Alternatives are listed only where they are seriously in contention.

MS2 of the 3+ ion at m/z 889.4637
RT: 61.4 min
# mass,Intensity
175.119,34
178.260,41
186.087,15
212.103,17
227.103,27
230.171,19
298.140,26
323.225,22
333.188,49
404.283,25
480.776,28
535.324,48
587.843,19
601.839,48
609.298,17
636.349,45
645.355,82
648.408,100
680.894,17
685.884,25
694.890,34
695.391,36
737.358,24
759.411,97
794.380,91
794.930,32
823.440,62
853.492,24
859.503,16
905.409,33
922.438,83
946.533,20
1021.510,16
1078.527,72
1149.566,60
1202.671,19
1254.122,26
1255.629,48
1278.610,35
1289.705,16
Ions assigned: {"175.119": "y1 +R", "333.188": "y3 +GT", "609.298": "y5 +FE", "737.358": "y7 +GA", "794.380": "y8 +G", "922.438": "y9 +Q", "1021.510": "y10 +V", "1078.527": "y11 +G", "1149.566": "y12 +A", "1278.610": "y13 +E", "480.776": "b5²⁺", "1202.671": "b7 +LE", "601.839": "b7²⁺", "1289.705": "b8 +S", "645.355": "b8²⁺", "694.890": "b9²⁺ +V", "759.411": "b10²⁺ +E", "794.930": "b11²⁺ +A", "823.440": "b12²⁺ +G", "905.409": "y9-NH3", "636.349": "b8-H2O²⁺", "685.884": "b9-H2O²⁺", "186.087": "internal-QG", "695.391": "b9²⁺ isotope"}
Plausible peptides:
1. [+304.2071]-LRQEELESVEAGVQGGAFEGTR (99%)
PTMs: a TMTpro tag on the N-terminus
Formula: C107[13C]7H185N31[15N]2O40
Calculated monoisotopic mass: 2665.3632 Da
Precursor error: +2.3 ppm
Bonds covered: 13 of 21
Species: Mus musculus
Precursor neutral mass: 2665.369 Da
Order taken from the database: L1-E5, L6-E7, G16-A17, F18-E19, G20-T21

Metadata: The sample originates from Mus musculus. Experimental condition: material: heart. Proteins were cut into peptides with trypsin. Spectra were recorded on Orbitrap Fusion Lumos using HCD fragmentation.